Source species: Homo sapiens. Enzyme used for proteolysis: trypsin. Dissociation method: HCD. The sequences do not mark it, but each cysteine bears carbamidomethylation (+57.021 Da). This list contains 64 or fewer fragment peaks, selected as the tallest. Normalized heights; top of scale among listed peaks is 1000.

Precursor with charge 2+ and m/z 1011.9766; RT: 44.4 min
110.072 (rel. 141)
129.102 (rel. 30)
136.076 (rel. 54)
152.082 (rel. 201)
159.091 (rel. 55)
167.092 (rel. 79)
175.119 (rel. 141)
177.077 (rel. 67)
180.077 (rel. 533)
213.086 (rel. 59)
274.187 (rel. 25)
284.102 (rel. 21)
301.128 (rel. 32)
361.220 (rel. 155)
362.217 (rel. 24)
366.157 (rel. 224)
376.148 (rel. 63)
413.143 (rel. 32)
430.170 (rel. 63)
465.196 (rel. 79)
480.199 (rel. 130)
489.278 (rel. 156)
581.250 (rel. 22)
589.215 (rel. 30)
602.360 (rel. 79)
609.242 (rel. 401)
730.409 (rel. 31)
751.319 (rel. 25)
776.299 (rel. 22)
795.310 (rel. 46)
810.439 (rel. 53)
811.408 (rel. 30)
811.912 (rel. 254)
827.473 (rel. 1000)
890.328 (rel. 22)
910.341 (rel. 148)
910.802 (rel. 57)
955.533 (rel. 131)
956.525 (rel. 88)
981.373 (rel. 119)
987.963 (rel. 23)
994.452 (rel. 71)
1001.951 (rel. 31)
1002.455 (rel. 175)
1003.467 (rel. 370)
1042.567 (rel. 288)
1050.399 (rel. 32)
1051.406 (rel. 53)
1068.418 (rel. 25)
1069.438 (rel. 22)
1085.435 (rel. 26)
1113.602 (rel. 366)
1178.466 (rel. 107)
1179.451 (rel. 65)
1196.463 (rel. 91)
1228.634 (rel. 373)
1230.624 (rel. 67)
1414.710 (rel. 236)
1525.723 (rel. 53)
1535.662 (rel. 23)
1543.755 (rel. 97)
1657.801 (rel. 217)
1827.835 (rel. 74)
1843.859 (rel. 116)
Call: [Acetyl]-HWNEWDASQPQLQSVR
How sure: 0.99
PTMs: acetylation on the N-terminus
Monoisotopic mass: 2021.9344 Da
Precursor error: +2.1 ppm
Bond coverage: 14 of 15
Species: Homo sapiens
Precursor neutral mass: 2021.939 Da
Order taken from the database: P10-Q11
Assigned peaks: y1 = 175.119; y2 = 274.187; y3 = 361.220; y4 = 489.278; y5 = 602.360; y7 = 827.473; y8 = 955.533; y9 = 1042.567; y10 = 1113.602; y11 = 1228.634; y12 = 1414.710; y13 = 1543.755; y14 = 1657.801; y15 = 1843.859; b1 = 180.077; b2 = 366.157; b3 = 480.199; b4 = 609.242; b6 = 910.341; b8 = 1068.418; b8-18 = 1050.399; b9-18 = 1178.466; b9-17 = 1179.451; a1 = 152.082; a4 = 581.250; parent-17^2+ = 1003.467; int WN = 301.128; int WNE = 430.170; imm. H = 110.072; imm. W = 159.091